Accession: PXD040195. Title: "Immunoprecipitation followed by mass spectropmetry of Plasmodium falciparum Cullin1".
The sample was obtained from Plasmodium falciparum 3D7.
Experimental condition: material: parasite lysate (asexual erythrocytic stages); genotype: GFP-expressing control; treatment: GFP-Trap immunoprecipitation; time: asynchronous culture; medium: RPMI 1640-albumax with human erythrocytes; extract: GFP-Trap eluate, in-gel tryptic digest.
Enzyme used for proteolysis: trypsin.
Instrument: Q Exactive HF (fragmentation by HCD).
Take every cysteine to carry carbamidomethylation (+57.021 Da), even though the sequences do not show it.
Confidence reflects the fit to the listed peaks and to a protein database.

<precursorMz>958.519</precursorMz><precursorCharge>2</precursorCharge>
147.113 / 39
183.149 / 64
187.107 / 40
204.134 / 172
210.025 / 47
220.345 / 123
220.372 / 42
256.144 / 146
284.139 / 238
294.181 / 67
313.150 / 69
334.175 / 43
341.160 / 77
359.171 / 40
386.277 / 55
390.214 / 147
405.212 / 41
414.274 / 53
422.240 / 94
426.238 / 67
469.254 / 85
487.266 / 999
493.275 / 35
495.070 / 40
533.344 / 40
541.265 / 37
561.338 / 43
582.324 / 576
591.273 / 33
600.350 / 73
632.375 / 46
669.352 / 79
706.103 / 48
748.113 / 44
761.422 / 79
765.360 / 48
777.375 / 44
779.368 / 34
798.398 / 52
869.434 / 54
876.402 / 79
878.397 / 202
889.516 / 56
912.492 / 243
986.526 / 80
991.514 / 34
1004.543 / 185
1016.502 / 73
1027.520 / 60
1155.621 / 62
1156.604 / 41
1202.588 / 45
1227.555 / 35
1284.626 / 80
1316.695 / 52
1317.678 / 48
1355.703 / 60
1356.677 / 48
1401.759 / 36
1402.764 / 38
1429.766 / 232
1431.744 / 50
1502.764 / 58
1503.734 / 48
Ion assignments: 147.113 [y1], 204.134 [y2], 390.214 [y3], 487.266 [y4], 600.350 [y5], 912.492 [y8], 1027.520 [y9], 1155.621 [y10], 1355.703 [y12], 1502.764 [y13], 414.274 [b4], 561.338 [b5], 632.375 [b6], 761.422 [b7], 889.516 [b8], 1004.543 [b9], 1316.695 [b12], 1429.766 [b13], 187.107 [y2-NH3], 469.254 [y4-H2O], 669.352 [y12-H2O++], 986.526 [b9-H2O], 386.277 [a4], 533.344 [a5], 256.144 [PW-CO internal], 284.139 [PW internal], 313.150 [PSQ internal], 334.175 [SVF internal], 341.160 [PWG internal], 405.212 [SVFA internal]
Candidate: KVSVFAEKDPSQIPWGK (very high)
Formula: C89H138N22O25
Theoretical neutral mass: 1915.0203 Da
Bonds covered: 11 of 16
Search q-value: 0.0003
Measured neutral mass: 1915.023 Da
Residues the ladder does not order: K1-V4, P10-Q12